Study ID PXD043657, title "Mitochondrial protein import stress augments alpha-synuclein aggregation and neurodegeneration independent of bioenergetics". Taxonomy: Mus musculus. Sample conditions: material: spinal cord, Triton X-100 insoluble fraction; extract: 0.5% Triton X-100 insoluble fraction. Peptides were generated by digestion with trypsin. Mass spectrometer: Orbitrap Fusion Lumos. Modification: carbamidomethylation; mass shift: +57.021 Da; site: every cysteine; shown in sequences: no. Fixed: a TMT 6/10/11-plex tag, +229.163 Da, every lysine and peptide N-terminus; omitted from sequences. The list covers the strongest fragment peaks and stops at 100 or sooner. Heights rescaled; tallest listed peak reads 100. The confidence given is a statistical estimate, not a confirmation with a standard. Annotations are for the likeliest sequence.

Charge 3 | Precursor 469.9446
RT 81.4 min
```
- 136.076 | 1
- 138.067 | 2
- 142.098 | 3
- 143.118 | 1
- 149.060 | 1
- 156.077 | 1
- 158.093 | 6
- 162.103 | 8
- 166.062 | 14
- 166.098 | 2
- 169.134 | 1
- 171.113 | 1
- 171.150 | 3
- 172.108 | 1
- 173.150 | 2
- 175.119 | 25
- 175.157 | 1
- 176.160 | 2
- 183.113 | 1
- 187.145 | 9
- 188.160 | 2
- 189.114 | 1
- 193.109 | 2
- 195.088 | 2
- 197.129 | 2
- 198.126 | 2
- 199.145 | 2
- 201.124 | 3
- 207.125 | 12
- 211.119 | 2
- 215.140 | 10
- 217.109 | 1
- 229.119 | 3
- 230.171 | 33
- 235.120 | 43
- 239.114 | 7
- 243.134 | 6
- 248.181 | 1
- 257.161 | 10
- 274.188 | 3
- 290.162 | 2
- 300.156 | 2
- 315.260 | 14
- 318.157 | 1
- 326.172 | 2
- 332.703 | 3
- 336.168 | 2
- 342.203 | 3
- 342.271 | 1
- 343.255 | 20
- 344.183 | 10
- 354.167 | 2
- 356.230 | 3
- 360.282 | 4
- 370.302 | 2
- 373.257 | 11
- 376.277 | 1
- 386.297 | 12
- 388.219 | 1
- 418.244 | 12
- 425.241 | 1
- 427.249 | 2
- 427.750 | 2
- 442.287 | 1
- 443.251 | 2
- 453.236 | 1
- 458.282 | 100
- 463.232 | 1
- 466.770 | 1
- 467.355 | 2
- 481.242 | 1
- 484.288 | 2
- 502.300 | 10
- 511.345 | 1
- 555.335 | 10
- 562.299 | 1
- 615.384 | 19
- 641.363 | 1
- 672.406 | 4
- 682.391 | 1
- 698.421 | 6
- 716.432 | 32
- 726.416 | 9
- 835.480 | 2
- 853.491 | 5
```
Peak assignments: 175.119 is y1 +R | 274.188 is y2 +V | 373.257 is y3 +V | 502.300 is y4 +E | 615.384 is y5 +L | 716.432 is y6 +T | 853.491 is y7 +H | 427.249 is y7²⁺ | 343.255 is b1 +L | 458.282 is b2 +D | 555.335 is b3 +P | 158.093 is y1-NH3 | 257.161 is y2-NH3 | 356.230 is y3-NH3 | 484.288 is y4-H2O | 698.421 is y6-H2O | 835.480 is y7-H2O | 418.244 is y7-H2O²⁺ | 466.770 is y8-H2O²⁺ | 388.219 is b5-H2O²⁺ | 315.260 is a1 | 171.150 is internal VV-CO | 187.145 is internal TL-CO | 197.129 is internal TL-H2O | 199.145 is internal VV | 201.124 is internal EV-CO | 207.125 is internal PH-CO | 211.119 is internal HT-CO | 215.140 is internal TL | 229.119 is internal EV | 235.120 is internal PH | 239.114 is internal HT | 243.134 is internal LE | 318.157 is internal PHT-H2O | 326.172 is internal TLE-H2O | 336.168 is internal PHT | 342.203 is internal LEV | 344.183 is internal TLE | 443.251 is internal TLEV | 481.242 is internal HTLE | 230.171 is intact tag | 427.750 is y7²⁺ 13C
Interpretation: LDPHTLEVVR
Confidence: 99%
Next best: none close
Modified residues: only the fixed ones
Molecular formula: C60[13C]4H107N16[15N]O18
Calculated mass: 1406.8085 Da
Mass error: +2.5 ppm
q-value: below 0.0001
Organism: Mus musculus
Observed mass: 1406.812 Da